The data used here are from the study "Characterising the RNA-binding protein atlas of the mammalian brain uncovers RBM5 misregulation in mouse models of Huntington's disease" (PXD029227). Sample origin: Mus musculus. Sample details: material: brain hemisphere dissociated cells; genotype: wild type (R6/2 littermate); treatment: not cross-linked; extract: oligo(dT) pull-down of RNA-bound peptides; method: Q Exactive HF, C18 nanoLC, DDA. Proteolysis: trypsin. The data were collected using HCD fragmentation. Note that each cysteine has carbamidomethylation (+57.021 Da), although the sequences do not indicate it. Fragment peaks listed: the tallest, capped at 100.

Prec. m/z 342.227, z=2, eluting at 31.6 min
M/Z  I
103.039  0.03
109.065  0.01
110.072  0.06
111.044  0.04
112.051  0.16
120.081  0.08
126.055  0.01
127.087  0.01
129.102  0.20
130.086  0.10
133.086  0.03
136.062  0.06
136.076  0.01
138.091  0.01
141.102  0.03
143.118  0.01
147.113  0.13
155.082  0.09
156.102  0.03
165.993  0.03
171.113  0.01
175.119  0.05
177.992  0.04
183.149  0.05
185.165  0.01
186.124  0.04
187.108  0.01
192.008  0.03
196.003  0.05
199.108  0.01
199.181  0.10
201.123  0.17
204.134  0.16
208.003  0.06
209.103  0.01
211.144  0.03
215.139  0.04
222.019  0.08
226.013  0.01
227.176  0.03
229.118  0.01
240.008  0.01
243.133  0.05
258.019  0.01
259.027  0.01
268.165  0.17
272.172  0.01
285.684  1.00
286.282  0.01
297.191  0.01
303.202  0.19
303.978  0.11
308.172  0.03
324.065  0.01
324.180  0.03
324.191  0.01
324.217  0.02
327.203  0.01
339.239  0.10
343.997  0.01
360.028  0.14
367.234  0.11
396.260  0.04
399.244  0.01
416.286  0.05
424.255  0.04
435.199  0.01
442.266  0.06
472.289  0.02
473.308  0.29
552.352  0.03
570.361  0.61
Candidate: IPGLVGK, probability 0.99
Formula: C32H58N8O8
Monoisotopic mass: 682.4378 Da
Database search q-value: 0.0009
Protein: Cytochrome P450 (Cyp2d22, Q9JKY7)
Location: 236-242
Order taken from the database: none
What each peak is: 285.684 y6^2+, 570.361 y6, 473.308 y5, 129.102 y1-H2O, 303.202 y3, 268.165 b3, 204.134 y2, 147.113 y1, 367.234 PGLV internal, 130.086 y1-NH3, 155.082 PG internal, 416.286 y4, 183.149 a2, 424.255 PGLVG internal, 186.124 y2-H2O, 211.144 b2, 143.118 GL-CO internal, 187.108 y2-NH3, 127.087 PG-CO internal, 171.113 GL internal, 327.203 GLVG internal